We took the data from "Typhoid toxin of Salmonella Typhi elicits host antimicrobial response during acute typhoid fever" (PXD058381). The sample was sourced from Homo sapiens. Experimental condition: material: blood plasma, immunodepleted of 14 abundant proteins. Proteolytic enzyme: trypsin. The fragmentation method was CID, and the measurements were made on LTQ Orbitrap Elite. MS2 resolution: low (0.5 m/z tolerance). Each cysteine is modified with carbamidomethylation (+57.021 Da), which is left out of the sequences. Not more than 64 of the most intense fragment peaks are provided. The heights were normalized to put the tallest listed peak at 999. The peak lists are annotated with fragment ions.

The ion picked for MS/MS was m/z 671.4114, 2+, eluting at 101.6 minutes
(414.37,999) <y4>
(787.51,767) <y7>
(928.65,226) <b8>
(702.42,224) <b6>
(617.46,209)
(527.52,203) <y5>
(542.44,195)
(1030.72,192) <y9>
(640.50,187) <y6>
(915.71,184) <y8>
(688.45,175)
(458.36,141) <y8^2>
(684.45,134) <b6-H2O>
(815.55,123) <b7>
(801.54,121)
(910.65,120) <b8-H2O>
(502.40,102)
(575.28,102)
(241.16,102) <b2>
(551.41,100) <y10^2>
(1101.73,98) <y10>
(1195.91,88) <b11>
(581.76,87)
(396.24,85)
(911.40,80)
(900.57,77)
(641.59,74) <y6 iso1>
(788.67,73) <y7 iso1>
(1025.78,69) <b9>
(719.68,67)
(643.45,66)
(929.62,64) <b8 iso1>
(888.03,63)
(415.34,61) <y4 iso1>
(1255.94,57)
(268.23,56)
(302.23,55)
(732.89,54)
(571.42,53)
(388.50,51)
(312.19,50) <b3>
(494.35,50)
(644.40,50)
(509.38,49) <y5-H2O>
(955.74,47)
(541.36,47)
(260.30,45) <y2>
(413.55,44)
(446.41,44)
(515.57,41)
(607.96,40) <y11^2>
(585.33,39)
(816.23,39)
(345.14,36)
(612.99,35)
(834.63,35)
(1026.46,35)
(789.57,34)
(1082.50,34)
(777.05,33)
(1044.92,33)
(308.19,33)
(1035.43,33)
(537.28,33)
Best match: (fo)-VLADKFIIPGLK
Confidence in the match: 90%
PTMs: formylation on the N-terminus | Calculated monoisotopic mass: 1340.8068 Da | Bonds covered: 11 of 11 | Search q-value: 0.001 | Protein match: Apolipoprotein B-100 (APOB, P04114) | Measured neutral mass: 1340.808 Da